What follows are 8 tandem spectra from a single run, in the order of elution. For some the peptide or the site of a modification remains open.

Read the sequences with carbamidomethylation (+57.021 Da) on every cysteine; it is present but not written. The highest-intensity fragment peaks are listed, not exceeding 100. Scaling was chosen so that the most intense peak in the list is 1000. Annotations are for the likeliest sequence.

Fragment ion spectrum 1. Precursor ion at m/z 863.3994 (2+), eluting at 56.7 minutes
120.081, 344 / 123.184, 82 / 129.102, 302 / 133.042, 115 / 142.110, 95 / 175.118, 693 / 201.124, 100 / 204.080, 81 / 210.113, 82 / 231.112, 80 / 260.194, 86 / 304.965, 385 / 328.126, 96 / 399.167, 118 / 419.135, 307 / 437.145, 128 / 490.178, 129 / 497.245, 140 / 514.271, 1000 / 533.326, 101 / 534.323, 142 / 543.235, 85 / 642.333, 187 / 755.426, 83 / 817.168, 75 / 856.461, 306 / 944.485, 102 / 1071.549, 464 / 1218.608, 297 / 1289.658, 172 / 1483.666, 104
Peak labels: 120.081 = imm. F, 133.042 = imm. C(cam), 175.118 = y1, 419.135 = b3-18, 437.145 = b3, 490.178 = b4-18, 497.245 = y4-17, 514.271 = y4, 642.333 = y5, 755.426 = y6, 856.461 = y7, 1071.549 = y9, 1218.608 = y10, 1289.658 = y11
Putative peptide: EFCAFSQTLQPQNR (prob. 0.99)
Mods: only the fixed ones; Calculated mass: 1724.7941 Da; Backbone bonds with an ion: 8 of 13; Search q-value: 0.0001; Residues the ladder does not order: E1-C3, S6-Q7, P11-N13

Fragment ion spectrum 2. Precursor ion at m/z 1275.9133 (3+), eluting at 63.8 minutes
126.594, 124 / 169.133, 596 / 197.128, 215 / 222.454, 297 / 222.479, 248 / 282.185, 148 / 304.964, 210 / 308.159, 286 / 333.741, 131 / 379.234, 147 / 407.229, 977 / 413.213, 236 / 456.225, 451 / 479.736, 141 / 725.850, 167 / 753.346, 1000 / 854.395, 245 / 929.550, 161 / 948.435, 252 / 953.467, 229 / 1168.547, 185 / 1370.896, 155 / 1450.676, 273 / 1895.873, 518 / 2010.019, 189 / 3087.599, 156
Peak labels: 169.133 = internal VP-28, 197.128 = internal VP, 308.159 = b3-17, 407.229 = b4-17, 413.213 = y3, 456.225 = internal PVMQ, 725.850 = y13(2+), 753.346 = y6, 854.395 = y7, 948.435 = y18(2+), 953.467 = y8, 1168.547 = y10, 1450.676 = y13, 1895.873 = y18
Putative peptide: QVPVMQGAGMQGASMQGGSQPGGFSPGQSQVTPQDHEK (prob. 0.60); alternatively another sequence or form (prob. 0.40)

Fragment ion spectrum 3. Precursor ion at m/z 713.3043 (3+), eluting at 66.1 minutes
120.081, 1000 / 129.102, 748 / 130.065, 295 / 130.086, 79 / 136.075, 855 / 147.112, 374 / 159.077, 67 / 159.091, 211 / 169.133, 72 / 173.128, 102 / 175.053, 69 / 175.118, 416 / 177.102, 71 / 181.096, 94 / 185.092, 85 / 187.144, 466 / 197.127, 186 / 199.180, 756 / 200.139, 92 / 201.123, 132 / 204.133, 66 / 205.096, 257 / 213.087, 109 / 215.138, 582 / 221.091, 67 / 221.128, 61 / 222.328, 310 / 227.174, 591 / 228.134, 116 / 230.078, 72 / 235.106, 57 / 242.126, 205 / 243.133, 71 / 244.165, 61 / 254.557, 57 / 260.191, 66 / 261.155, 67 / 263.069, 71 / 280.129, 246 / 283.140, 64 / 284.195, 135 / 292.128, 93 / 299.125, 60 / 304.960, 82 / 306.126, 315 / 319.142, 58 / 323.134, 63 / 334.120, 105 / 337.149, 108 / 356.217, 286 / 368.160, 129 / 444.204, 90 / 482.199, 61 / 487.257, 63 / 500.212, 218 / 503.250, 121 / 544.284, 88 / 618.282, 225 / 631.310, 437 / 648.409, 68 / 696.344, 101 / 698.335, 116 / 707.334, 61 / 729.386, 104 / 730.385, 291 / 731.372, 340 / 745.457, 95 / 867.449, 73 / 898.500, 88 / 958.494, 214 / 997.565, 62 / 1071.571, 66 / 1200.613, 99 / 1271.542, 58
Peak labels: 120.081 = imm. F, 159.091 = imm. W, 175.118 = y1, 306.126 = a2, 334.120 = b2, 482.199 = internal ENTH, 487.257 = y4, 544.284 = y5, 631.310 = y6, 698.335 = y13(2+), 730.385 = y7, 867.449 = y8
Putative peptide: M[Oxidation]WFDM[Oxidation]PSENTHVSGPSQR (prob. 0.90)
Mods: oxidation on M1 and oxidation on M5; Calculated mass: 2136.8993 Da; Backbone bonds with an ion: 8 of 17; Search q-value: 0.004; Organism: Mus musculus; Residues the ladder does not order: M1-W2, F3-M5, P6-T10, P15-Q17

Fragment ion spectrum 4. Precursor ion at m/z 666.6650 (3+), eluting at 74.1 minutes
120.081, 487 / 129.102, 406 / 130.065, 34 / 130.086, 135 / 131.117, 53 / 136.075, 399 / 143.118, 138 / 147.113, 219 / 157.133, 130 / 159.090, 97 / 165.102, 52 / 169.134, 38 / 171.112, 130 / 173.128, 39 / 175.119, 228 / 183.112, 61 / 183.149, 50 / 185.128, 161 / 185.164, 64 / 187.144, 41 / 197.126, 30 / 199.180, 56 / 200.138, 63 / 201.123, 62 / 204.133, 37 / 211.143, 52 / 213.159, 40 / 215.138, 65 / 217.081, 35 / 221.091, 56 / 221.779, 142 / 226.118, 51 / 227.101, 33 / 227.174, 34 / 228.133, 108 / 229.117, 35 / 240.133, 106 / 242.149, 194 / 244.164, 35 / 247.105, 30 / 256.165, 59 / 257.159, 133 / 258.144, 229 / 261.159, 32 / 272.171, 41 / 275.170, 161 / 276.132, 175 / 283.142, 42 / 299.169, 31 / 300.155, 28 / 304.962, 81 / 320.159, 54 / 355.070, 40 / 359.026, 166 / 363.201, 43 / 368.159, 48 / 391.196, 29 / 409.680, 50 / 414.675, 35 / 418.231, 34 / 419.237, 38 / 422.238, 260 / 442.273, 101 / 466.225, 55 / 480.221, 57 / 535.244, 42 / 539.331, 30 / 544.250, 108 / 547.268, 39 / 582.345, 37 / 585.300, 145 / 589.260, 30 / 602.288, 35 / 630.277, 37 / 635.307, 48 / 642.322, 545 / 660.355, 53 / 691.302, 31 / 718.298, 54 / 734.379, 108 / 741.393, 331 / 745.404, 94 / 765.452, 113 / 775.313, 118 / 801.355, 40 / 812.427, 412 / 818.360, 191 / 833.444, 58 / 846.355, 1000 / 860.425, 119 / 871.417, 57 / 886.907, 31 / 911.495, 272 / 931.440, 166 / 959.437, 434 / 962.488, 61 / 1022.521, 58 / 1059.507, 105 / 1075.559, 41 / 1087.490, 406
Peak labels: 120.081 = imm. F, 129.102 = y1-18, 130.086 = y1-17, 136.075 = imm. Y, 143.118 = internal VA-28, 147.113 = y1, 157.133 = internal AL-28, 171.112 = internal VA, 185.128 = internal AL, 200.138 = internal QV-28, 217.081 = b2, 221.091 = internal GY, 228.133 = internal QV, 242.149 = internal LQ, 257.159 = y2-18, 258.144 = y2-17, 275.170 = y2, 276.132 = internal FQ, 299.169 = internal QVA, 320.159 = internal VGY, 368.159 = internal GYF, 391.196 = internal AVGY, 414.675 = b8-18(2+), 422.238 = y3, 480.221 = b9(2+), 535.244 = b10-18(2+), 544.250 = b10(2+), 585.300 = y4, 589.260 = b5, 642.322 = y5, 718.298 = b6, 741.393 = y6, 775.313 = b7, 812.427 = y7, 818.360 = a8, 846.355 = b8, 911.495 = y8, 931.440 = a9, 959.437 = b9, 1022.521 = y9-17, 1059.507 = a10, 1087.490 = b10
Putative peptide: TDDRTEGALQVAVGYFQK (prob. 0.99)
Mods: none; Calculated mass: 1996.9854 Da; Backbone bonds with an ion: 14 of 17; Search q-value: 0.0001; Organism: Mus musculus; Residues the ladder does not order: T1-D2, D3-T5

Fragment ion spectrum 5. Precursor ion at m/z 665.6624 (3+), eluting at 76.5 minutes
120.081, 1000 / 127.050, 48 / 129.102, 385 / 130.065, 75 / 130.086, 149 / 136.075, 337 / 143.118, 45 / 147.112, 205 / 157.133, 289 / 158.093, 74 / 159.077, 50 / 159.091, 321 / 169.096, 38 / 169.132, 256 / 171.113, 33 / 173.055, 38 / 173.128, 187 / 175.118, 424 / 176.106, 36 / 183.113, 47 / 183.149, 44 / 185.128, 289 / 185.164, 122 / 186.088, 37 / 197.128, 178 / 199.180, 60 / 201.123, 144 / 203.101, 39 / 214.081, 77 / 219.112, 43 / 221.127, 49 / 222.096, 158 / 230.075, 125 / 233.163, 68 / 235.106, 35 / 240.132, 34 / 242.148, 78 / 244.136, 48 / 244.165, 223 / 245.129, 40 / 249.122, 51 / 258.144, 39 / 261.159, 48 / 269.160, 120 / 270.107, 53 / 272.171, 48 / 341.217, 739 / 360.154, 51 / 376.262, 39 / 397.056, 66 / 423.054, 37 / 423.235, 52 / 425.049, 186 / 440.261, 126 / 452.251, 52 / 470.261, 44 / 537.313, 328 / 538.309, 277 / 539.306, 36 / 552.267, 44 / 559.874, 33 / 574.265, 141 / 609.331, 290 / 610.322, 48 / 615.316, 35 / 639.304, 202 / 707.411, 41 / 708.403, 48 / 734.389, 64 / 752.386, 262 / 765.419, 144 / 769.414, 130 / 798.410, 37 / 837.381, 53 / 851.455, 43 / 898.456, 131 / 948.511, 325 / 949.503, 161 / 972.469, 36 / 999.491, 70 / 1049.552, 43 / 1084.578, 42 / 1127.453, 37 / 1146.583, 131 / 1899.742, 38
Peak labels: 120.081 = imm. F, 127.050 = b2-18, 158.093 = y1-17, 159.091 = imm. W, 175.118 = y1, 214.081 = b3-18, 240.132 = internal SLG-18, 258.144 = internal SLG, 423.235 = y3, 552.267 = y4, 639.304 = y5, 734.389 = y6-18, 752.386 = y6, 851.455 = y7, 948.511 = y8, 1049.552 = y9
Putative peptide: GSSLGTEWQTPVISETFR (prob. 0.90)
Mods: none; Calculated mass: 1993.9745 Da; Backbone bonds with an ion: 8 of 17; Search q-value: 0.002; Organism: Mus musculus; Residues the ladder does not order: G1-Q9, T16-F17

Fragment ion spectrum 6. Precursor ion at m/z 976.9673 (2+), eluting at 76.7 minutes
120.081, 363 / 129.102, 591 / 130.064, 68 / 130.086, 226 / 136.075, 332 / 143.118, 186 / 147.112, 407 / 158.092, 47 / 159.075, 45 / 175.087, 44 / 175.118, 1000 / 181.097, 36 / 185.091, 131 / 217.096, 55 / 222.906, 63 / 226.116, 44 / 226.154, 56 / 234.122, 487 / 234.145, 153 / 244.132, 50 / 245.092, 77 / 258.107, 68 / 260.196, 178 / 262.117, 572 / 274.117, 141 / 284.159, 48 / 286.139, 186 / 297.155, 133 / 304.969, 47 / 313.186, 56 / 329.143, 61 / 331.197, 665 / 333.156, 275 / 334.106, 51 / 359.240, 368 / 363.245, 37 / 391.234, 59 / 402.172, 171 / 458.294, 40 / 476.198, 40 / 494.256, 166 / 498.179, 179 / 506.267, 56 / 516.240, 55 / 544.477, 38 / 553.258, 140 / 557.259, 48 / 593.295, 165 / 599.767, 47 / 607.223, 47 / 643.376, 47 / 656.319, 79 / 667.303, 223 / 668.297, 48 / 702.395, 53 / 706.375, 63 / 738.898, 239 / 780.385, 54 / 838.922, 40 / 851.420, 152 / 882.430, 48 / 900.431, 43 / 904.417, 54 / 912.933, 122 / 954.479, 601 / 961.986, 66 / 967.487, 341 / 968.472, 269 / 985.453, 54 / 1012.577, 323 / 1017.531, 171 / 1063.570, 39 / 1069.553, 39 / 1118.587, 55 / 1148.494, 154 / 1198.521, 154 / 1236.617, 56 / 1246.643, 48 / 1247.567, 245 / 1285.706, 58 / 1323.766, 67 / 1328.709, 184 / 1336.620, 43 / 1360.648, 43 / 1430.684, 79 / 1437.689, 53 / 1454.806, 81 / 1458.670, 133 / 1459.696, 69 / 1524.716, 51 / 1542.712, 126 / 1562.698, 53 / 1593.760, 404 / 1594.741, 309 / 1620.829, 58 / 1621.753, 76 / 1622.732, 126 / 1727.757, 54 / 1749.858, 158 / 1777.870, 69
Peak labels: 129.102 = y1-18, 130.086 = y1-17, 136.075 = imm. Y, 147.112 = y1, 226.154 = b2, 260.196 = y2, 391.234 = y3, 506.267 = y4, 593.295 = y5, 706.375 = y6, 904.417 = y16-17(2+), 912.933 = y16(2+), 968.472 = precursor-17(2+), 1069.553 = y9, 1148.494 = b10, 1247.567 = b11, 1360.648 = b12, 1524.716 = y13-18, 1542.712 = y13, 1562.698 = b14
Putative peptide: KPGQGWDDTYVLSDMLK (prob. 0.99)
Mods: none; Calculated mass: 1951.9350 Da; Backbone bonds with an ion: 11 of 16; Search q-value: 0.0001; Organism: Mus musculus; Residues the ladder does not order: G3-Q4, G5-D8, T9-Y10

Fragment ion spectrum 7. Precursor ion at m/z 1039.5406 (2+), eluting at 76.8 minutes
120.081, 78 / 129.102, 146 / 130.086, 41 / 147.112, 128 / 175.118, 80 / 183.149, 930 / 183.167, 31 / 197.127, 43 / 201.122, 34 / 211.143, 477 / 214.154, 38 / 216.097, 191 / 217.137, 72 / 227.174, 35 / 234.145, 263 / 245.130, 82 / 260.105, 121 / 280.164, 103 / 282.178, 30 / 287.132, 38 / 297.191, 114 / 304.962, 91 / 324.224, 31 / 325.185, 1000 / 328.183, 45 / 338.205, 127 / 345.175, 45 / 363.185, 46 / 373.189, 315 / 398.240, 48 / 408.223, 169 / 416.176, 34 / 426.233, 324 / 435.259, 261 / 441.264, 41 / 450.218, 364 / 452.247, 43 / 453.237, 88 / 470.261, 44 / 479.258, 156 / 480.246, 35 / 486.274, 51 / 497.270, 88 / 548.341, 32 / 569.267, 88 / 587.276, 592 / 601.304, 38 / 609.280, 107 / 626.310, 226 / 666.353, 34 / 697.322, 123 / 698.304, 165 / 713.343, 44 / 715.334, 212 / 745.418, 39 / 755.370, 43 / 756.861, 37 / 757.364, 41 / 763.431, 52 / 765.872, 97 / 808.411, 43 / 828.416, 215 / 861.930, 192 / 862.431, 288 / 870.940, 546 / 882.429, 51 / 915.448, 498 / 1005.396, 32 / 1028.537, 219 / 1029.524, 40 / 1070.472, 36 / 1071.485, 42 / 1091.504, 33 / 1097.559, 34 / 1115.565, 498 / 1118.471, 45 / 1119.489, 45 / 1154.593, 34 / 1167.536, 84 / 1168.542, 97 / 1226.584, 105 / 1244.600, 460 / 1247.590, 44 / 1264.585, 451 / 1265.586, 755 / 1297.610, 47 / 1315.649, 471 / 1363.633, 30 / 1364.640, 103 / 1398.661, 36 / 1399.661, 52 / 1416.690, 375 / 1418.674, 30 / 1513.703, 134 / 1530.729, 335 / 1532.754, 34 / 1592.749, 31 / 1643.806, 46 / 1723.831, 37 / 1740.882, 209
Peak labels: 129.102 = y1-18, 130.086 = y1-17, 147.112 = y1, 183.149 = internal IP-28, 197.127 = a2, 201.122 = internal SL, 211.143 = internal IP, 216.097 = internal NT, 227.174 = internal LI, 234.145 = y2, 287.132 = internal NTA, 324.224 = internal LIP, 325.185 = internal PLN, 338.205 = b3, 345.175 = y3-18, 363.185 = y3, 416.176 = internal NTAE, 426.233 = internal PLNT, 435.259 = b4, 450.218 = y4, 497.270 = internal PLNTA, 548.341 = b5, 569.267 = y5-18, 587.276 = y5, 626.310 = internal PLNTAE, 697.322 = y6-18, 698.304 = y6-17, 715.334 = y6, 745.418 = b7-18, 756.861 = y14-18(2+), 757.364 = y14-17(2+), 763.431 = b7, 765.872 = y14(2+), 828.416 = y7, 861.930 = y16-18(2+), 862.431 = y16-17(2+), 870.940 = y16(2+), 915.448 = y8, 1028.537 = y9, 1097.559 = y10-18, 1115.565 = y10, 1226.584 = y11-18, 1244.600 = y11, 1315.649 = y12, 1398.661 = y13-18, 1399.661 = y13-17, 1416.690 = y13, 1513.703 = y14-17, 1530.729 = y14, 1643.806 = y15, 1723.831 = y16-17, 1740.882 = y16
Putative peptide: [Gln->pyro-Glu]-QLIPLNTAESLSLQHSESK (prob. 0.99)
Mods: cyclisation to pyroglutamate on the N-terminus; Calculated mass: 2077.0691 Da; Backbone bonds with an ion: 16 of 18; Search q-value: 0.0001; Organism: Mus musculus; Residues the ladder does not order: Q1-I3
Probable co-eluting peptide: IMQLLDVPPGEESGGYMIK/2 at m/z 1039.02, with 245.130 = b2, 373.189 = b3, 486.274 = b4, 755.370 = y7, 1070.472 = y10, 1167.536 = y11, 1264.585 = y12

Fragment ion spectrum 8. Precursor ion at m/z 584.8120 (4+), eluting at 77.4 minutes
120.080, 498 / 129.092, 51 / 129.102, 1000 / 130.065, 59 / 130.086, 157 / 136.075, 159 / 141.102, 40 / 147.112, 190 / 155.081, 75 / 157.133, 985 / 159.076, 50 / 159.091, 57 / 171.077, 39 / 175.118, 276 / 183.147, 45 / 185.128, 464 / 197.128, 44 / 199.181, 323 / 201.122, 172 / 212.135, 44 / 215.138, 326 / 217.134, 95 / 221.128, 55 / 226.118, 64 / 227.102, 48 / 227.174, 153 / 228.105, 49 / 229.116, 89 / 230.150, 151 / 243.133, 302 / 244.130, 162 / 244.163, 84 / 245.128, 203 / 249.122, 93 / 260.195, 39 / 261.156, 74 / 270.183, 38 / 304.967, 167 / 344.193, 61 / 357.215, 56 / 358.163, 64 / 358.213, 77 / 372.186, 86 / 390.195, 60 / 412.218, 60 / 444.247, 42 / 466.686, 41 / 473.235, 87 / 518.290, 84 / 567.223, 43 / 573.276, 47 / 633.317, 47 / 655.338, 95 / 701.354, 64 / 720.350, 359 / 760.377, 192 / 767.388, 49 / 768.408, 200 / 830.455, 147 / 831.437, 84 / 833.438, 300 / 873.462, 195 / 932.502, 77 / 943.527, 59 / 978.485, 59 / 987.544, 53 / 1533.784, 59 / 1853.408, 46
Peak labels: 120.080 = imm. F, 129.102 = y1-18, 130.086 = y1-17, 147.112 = y1, 157.133 = a2, 185.128 = b2, 199.181 = internal LI-28, 201.122 = internal IS, 215.138 = internal IE-28, 217.134 = internal PF-28, 221.128 = internal FT-28, 227.174 = internal LI, 229.116 = internal VE, 230.150 = internal TK, 243.133 = internal IE, 244.130 = y2-17, 245.128 = internal PF, 249.122 = internal FT, 261.156 = y2, 344.193 = internal PFV, 372.186 = y3-18, 390.195 = y3, 444.247 = internal ISDK, 473.235 = internal PFVE, 518.290 = y4, 633.317 = y5, 720.350 = y6, 767.388 = y13(2+), 831.437 = y14(2+), 833.438 = y7, 873.462 = y15-17(2+), 932.502 = y8, 1533.784 = y13
Putative peptide: ALIEFTKPFVEEVISDKENK (prob. 0.99)
Mods: none; Calculated mass: 2335.2311 Da; Backbone bonds with an ion: 11 of 19; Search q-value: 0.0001; Organism: Mus musculus; Residues the ladder does not order: A1-L2, I3-T6, P8-E12

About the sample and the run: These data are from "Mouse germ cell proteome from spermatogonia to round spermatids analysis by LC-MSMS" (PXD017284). The sample was prepared from Mus musculus. Experimental condition: material: male germ cells; fraction: fraction 3. The protein sample was treated with trypsin for digestion. Precursors were fragmented using HCD; instrument: Q Exactive HF.